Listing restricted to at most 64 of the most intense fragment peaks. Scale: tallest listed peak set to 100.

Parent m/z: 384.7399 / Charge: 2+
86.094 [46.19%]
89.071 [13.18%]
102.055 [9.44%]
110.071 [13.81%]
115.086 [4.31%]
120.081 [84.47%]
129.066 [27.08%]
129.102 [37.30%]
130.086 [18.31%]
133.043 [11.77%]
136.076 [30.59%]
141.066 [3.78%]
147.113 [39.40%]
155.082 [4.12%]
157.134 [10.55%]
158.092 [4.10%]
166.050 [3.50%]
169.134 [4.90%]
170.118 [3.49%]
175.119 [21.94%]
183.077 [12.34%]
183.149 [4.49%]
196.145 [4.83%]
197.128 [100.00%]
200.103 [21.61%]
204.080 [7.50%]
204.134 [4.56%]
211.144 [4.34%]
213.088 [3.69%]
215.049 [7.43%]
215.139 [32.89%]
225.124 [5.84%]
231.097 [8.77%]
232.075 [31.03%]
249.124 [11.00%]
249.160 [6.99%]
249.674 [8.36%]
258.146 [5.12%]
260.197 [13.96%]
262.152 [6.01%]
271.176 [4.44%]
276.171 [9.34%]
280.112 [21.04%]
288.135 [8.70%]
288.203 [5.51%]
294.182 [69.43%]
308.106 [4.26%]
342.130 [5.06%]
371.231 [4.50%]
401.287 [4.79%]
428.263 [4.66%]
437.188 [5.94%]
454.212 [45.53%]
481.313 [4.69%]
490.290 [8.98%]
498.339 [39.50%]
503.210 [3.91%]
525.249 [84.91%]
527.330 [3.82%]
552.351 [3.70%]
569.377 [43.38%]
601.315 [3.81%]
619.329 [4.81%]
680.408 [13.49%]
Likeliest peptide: AQAPLLR
Posterior probability: 0.99
Monoisotopic mass: 767.4654 Da
Share of listed intensity explained: 17%
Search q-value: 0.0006
Source protein: Uncharacterized protein (g.38314, A0A1B6GBD9)
Location: 222-228
Peak labels:
  569.377 y5
  498.339 y4
  175.119 y1
  200.103 b2
  680.408 y6-NH3
  183.077 b2-NH3
  249.674 y4^2
  288.203 y2
  401.287 y3
  481.313 y4-NH3
  271.176 y2-NH3
  158.092 y1-NH3
  552.351 y5-NH3

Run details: Experimental condition: organism: Cuerna striata; material: spermatostyles (pooled from several males); extract: SDS-PAGE gel slice, in-gel tryptic digest; fraction: gel slice 2. The digest was prepared with trypsin. Data were collected on Orbitrap Fusion Lumos.